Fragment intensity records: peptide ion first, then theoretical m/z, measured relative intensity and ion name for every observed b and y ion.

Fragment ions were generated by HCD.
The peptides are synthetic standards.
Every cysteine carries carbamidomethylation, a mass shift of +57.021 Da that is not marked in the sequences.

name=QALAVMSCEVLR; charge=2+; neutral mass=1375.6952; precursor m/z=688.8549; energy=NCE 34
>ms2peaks
175.119  1000 = y1
200.103  87 = b2
288.203  794 = y2
763.377  85 = y6
894.417  133 = y7
1064.523  101 = y9
1177.607  141 = y10

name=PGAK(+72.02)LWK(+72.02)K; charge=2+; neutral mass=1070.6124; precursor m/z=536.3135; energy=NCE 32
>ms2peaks
147.113  1000 = y1
155.081  595 = b2
226.119  297 = b3
347.229  948 = y2
363.203  24 = b6^2
423.758  49 = y5^2
426.235  763 = b4
459.276  58 = y6^2
487.787  13 = y7^2
533.308  480 = y3
539.319  679 = b5
646.392  457 = y4
725.398  437 = b6
846.508  249 = y5
917.545  317 = y6
925.514  184 = b7
974.567  961 = y7

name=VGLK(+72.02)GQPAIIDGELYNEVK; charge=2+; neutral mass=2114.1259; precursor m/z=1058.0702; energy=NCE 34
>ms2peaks
147.113  157 = y1
157.097  37 = b2
246.181  98 = y2
270.181  131 = b3
470.297  242 = b4
489.267  182 = y4
527.319  52 = b5
652.330  232 = y5
655.377  129 = b6
765.414  203 = y6
823.467  49 = b8
894.457  40 = y7
936.551  38 = b9
951.478  654 = y8
1066.505  310 = y9
1179.589  343 = y10
1292.673  116 = y11
1363.710  62 = y12
1460.763  1000 = y13
1645.843  162 = y15

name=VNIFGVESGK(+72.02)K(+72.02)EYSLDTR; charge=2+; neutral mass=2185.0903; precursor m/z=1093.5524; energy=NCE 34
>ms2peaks
175.119  313 = y1
214.119  882 = b2
276.167  1000 = y2
327.203  334 = b3
391.194  120 = y3
504.278  64 = y4
531.293  118 = b5
591.310  240 = y5
754.373  200 = y6
883.416  214 = y7
1083.532  311 = y8
1283.648  136 = y9
1340.669  298 = y10
1427.701  532 = y11
1556.744  664 = y12
1655.812  141 = y13
1712.834  387 = y14
1859.902  139 = y15